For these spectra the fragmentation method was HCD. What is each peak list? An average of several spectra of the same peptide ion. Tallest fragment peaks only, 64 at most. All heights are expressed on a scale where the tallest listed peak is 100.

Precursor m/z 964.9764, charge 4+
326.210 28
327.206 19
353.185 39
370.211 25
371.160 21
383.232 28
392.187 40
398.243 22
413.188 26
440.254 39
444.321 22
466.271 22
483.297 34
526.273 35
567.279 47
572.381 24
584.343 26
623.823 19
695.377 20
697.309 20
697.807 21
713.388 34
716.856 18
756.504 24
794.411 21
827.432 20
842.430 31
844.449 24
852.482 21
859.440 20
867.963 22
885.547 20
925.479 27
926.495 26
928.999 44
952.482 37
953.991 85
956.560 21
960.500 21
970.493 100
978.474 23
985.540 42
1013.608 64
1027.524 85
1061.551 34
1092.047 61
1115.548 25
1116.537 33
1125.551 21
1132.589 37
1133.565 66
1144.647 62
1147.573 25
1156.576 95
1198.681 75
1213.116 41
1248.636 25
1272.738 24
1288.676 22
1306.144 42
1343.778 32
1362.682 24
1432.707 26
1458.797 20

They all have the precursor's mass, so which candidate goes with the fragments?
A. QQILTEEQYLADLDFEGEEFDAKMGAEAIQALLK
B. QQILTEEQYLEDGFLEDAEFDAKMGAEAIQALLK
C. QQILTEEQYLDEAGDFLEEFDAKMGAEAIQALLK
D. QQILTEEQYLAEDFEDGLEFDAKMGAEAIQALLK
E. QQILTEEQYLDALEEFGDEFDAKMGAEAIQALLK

Option E: QQILTEEQYLDALEEFGDEFDAKMGAEAIQALLK.

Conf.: almost certain
Fragment assignments: y4 (444.321), y5 (572.381), y7 (756.504), y8 (885.547), y10 (1013.608), y11 (1144.647), y12 (1272.738), y13 (1343.778), y14 (1458.797), y16^2+ (867.963), y17^2+ (925.479), y18^2+ (953.991), y19^2+ (1027.524), y20^2+ (1092.047), y21^2+ (1156.576), y22^2+ (1213.116), y23^2+ (1248.636), y24^2+ (1306.144), y25^2+ (1362.682), y30^3+ (1125.551), b3 (370.211), b4 (483.297), b5 (584.343), b6 (713.388), b7 (842.430), b8 (970.493), b9 (1133.565), b12 (1432.707), y21-H2O^2+ (1147.573), b3-NH3 (353.185), b4-NH3 (466.271), b6-H2O (695.377), b8-H2O (952.482), b9-H2O (1115.548), b9-NH3 (1116.537), internal YLD (392.187)